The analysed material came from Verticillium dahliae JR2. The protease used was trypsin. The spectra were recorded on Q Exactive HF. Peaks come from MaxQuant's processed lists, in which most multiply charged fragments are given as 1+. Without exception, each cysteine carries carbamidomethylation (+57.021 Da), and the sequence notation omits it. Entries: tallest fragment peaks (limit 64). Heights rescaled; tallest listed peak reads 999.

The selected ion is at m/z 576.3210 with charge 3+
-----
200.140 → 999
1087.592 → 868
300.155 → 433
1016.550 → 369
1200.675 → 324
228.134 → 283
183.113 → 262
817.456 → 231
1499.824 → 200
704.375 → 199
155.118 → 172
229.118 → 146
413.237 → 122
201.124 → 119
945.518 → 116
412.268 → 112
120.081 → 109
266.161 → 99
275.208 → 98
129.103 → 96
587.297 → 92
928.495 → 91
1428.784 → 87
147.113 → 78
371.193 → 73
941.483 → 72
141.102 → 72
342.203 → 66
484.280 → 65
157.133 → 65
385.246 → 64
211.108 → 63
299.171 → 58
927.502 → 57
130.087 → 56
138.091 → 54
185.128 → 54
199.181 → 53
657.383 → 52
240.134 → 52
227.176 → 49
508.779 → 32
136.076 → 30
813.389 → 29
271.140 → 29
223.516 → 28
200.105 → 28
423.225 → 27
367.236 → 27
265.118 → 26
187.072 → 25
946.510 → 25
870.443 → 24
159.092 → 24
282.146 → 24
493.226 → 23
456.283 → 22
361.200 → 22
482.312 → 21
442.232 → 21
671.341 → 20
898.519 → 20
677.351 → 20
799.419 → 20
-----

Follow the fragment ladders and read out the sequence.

In neutral form, the 3+ precursor at m/z 576.3210 has a mass of 1725.941 Da.

The y-ion series, read from the C-terminus, with a start of 19.018 (water plus a proton):
y1 147.113: +128.095 = K
y2 275.208: +128.095 = K
y3 412.268: +137.060 = H
y5 704.375: +292.107 = tentatively E + Y, order unknown
y6 817.456: +113.081 = L/I
y7 945.518: +128.062 = Q
y8 1016.550: +71.032 = A
y9 1087.592: +71.042 = A
y10 1200.675: +113.083 = L/I
y12 1428.784: +228.109 = tentatively D + L/I, or E + V, or M + P, order unknown
y13 1499.824: +71.040 = A
End of the y ladder to MH+: 227.12 = tentatively A + R, or L/I + N, or Q + V, order unknown

b series, reading in from the N-terminus, initial value a proton (1.007):
b2 228.134: +227.127 = tentatively A + R, or L/I + N, or Q + V, order unknown
b3 299.171: +71.037 = A

What the steps support is <gap 227.127>A<gap 228.109>LAAQL<gap 292.107>HKK; they leave the rest open. L is written for L/I.

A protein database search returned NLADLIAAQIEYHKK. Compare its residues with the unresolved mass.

227.127 Da is NL, whose residues add up to 227.127.
228.109 Da is DL, whose residues add up to 228.111.
292.107 Da is EY, whose residues add up to 292.106.
Total: 1725.941 Da calculated, 1725.941 Da from the precursor.

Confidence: very high, 99%
Ion assignments:
* 147.11 = y1
* 275.21 = y2
* 412.27 = y3
* 704.38 = y5
* 817.46 = y6
* 945.52 = y7
* 1016.55 = y8
* 508.78 = y8^2+
* 1087.59 = y9
* 1200.68 = y10
* 657.38 = y11^2+
* 1428.78 = y12
* 1499.82 = y13
* 228.13 = b2
* 299.17 = b3
* 129.10 = y1-18
* 130.09 = y1-17
* 927.50 = y7-18
* 928.50 = y7-17
* 211.11 = b2-17
* 282.15 = b3-17
* 200.14 = a2
* 157.13 = int LA-28
* 185.13 = int LA
* 187.07 = int AD
* 199.18 = int LI-28
* 200.11 = int AQ
* 201.12 = int DL-28
* 227.18 = int LI
* 229.12 = int DL
* 266.16 = int HK
* 271.14 = int AAQ
* 300.16 = int LAD
* 342.20 = int DLI
* 371.19 = int QIE
* 413.24 = int LADL
* 442.23 = int AQIE
* 136.08 = imm Y